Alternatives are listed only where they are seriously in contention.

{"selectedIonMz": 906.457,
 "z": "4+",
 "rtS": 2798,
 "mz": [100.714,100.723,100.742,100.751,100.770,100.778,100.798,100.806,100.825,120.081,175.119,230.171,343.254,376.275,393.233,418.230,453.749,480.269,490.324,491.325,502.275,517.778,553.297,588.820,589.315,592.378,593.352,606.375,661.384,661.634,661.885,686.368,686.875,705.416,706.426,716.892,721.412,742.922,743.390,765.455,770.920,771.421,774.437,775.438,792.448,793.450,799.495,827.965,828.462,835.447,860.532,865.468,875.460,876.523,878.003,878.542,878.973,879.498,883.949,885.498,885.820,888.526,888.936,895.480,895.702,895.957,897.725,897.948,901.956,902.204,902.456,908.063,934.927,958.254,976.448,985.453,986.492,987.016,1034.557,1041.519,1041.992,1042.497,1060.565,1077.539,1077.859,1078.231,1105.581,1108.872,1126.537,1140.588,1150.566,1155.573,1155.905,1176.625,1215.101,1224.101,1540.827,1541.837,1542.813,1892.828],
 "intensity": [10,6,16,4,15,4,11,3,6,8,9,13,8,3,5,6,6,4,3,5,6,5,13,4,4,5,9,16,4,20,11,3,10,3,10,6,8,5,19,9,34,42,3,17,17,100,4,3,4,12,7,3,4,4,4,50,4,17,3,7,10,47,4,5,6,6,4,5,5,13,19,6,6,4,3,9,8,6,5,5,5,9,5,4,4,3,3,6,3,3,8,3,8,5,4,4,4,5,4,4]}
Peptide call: [+229.1629]-YSIQNAQAAFC[+57.0215]FSETIPAPTGK[+229.1629]EEAQQR + a sodium ion in place of a proton (+21.982 Da) (site open)
Estimated probability: 40%
Peak identities:
120.08: Imm-F
175.12: y1
230.17: tag ion
393.23: b1
480.27: b2
502.28: y4
593.35: b3
686.88: y10 2+
721.41: b4
770.92: y12 2+
771.42: y12 2+ isotope
835.45: b5
901.96: parent-H2O 4+
902.20: parent-NH3 4+
902.46: parent-NH3 4+ isotope
1034.56: b7
1077.54: y27 3+
1105.58: b8
1150.57: y18 2+
1176.63: b9
1215.10: y19-H2O 2+
1224.10: y19 2+
1540.83: y12
1541.84: y12 isotope

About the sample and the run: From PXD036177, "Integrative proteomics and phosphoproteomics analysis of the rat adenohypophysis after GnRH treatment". Sample origin: Rattus norvegicus. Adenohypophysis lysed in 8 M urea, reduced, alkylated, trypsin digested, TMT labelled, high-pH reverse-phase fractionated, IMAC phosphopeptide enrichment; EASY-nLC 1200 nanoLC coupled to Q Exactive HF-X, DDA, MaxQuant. The sample: material: adenohypophysis; multiplexed conditions: negative control and GnRH (gonadorelin) treated. The sample was digested using trypsin. The fragments were produced by HCD.